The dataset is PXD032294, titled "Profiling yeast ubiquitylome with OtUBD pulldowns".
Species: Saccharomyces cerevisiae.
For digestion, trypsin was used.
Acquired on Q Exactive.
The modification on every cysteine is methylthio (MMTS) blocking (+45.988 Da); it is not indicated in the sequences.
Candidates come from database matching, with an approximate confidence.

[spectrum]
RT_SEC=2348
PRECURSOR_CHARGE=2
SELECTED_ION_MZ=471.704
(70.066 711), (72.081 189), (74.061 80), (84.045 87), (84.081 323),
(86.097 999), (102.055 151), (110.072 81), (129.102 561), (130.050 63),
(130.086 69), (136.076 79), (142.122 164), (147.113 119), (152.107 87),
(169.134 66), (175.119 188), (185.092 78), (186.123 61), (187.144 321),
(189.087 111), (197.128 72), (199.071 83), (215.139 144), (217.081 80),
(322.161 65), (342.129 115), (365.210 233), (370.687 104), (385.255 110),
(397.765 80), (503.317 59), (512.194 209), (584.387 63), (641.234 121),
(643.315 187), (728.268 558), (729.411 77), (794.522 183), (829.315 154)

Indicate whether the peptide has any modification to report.
Modifications to report: none.

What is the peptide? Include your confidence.
#1 LTSECTSR, probability 99%

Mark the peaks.
74.061	imm. T
84.045	imm. E-18
86.097	imm. L/I
102.055	imm. E
175.119	y1
187.144	a2
197.128	b2-18
215.139	b2
512.194	y4
641.234	y5
728.268	y6
829.315	y7

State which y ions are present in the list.
y1, y4, y5, y6 and y7.

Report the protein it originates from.
Importin subunit beta-3 (PSE1, P32337), residues 459 to 466.

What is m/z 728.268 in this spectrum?
It is y6 at m/z 728.268: the last 6 residues (SECTSR), charge 1+.

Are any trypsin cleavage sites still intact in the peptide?
Zero.